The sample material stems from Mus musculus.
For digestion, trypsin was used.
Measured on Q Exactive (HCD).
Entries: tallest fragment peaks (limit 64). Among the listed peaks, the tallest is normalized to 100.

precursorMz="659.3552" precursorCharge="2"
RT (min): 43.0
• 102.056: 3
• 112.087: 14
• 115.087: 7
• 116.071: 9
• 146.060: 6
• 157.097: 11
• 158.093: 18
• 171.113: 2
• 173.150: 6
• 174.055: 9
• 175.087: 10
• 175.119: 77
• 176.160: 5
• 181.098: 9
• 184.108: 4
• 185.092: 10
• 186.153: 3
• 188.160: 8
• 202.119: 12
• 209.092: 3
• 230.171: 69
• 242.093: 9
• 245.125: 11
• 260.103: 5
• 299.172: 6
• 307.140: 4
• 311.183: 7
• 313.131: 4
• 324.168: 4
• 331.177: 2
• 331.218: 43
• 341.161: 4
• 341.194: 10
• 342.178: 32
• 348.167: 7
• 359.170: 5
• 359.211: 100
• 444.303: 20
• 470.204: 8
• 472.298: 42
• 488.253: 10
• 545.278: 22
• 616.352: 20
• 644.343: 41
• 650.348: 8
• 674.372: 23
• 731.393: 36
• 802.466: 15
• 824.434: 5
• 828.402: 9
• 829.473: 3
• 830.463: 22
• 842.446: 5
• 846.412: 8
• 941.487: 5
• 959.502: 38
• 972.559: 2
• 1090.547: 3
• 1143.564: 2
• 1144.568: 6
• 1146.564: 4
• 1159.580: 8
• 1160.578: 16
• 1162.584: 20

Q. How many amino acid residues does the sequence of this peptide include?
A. 9 residues long.

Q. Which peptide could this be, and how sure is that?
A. [TMT6plex]-EIW[Oxidation]GVEPSR [probable, 90%]

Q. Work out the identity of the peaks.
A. 359.211 b1; 175.119 y1; 230.171 cleaved tag; 331.218 a1; 472.298 b2; 644.343 y6; 959.502 b6; 731.393 b4; 342.178 y3-NH3; 674.372 b3; 830.463 b5; 444.303 a2; 158.093 y1-NH3; 802.466 a5; 112.087 Imm-R-NH3; 245.125 y2-NH3; 157.097 int GV; 341.194 y3-H2O; 185.092 int PS; 828.402 y7-H2O; 650.348 precursor-H2O 2+; 846.412 y7; 941.487 b6-H2O; 359.170 int W[Oxidation]GV; 260.103 int W[Oxidation]G; 102.056 Imm-E

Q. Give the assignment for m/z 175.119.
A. Assignment for m/z 175.119: y1, i.e. the last residue (R), charge 1+.

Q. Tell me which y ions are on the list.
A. y1, y6 and y7.

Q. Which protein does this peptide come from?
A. Glycogen phosphorylase, muscle form (Pygm, Q9WUB3), residues 824 to 832; number of other genes with the same peptide: 1.

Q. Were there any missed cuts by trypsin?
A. Missed cleavages: none.